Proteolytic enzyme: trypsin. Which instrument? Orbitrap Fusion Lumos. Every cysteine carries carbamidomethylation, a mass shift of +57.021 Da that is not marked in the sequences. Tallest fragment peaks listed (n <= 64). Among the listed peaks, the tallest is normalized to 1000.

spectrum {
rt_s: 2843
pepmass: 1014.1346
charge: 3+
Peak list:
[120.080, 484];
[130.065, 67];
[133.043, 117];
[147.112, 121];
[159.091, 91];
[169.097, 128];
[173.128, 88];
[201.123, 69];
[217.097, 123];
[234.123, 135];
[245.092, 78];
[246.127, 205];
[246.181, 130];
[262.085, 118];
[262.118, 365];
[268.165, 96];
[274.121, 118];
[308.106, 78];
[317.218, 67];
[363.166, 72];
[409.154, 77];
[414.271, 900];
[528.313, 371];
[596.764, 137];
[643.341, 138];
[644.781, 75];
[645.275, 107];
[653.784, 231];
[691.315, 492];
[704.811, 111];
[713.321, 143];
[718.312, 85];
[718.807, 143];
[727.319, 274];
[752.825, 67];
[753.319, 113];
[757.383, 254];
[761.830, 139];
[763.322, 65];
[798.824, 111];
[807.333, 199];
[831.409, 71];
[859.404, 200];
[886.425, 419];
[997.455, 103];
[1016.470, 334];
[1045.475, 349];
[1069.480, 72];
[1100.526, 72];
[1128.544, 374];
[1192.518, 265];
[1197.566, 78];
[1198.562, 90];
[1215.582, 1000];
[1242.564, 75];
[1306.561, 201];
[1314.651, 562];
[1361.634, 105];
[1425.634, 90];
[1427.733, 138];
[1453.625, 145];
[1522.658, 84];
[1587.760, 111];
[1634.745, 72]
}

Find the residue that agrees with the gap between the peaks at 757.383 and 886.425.
It works out to 129.042, which fits glutamate (E) (residue mass 129.043).

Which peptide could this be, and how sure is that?
1. FNTN(deam)GRPAWM(ox)NFCIVSLEENDNPAVK: 95%

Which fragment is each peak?
147.112	y1+
246.181	y2+
317.218	y3+
414.271	y4+
528.313	y5+
643.341	y6+
757.383	y7+
886.425	y8+
1128.544	y10+
1215.582	y11+
1314.651	y12+
1427.733	y13+
1587.760	y14+
262.118	b2+
363.166	b3+
691.315	b6+
859.404	b8+
1045.475	b9+
1192.518	b10+
596.764	b10++
1306.561	b11+
653.784	b11++
1453.625	b12+
727.319	b12++
807.333	b13++
997.455	y9-H2O+
1197.566	y11-H2O+
1198.562	y11-NH3+
245.092	b2-NH3+
1242.564	b11-CH4SO+
644.781	b11-H2O++
645.275	b11-NH3++
718.312	b12-H2O++
718.807	b12-NH3++
798.824	b13-NH3++
1069.480	b18-NH3++
234.123	a2+
831.409	a8+
1425.634	a12+
169.097	internal-PA
173.128	internal-SL-CO
201.123	internal-SL
246.127	internal-CI-CO
262.085	internal-M(ox)N
268.165	internal-PAV
274.121	internal-CI
308.106	internal-FC
409.154	internal-M(ox)NF
763.322	internal-PAWM(ox)NF
120.080	imm F
133.043	imm C(cam)
159.091	imm W

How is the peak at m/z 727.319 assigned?
The peak at m/z 727.319 belongs to b12++, i.e. the first 12 residues (FNTNGRPAWMNF), charge 2+.

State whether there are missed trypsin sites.
Zero missed sites.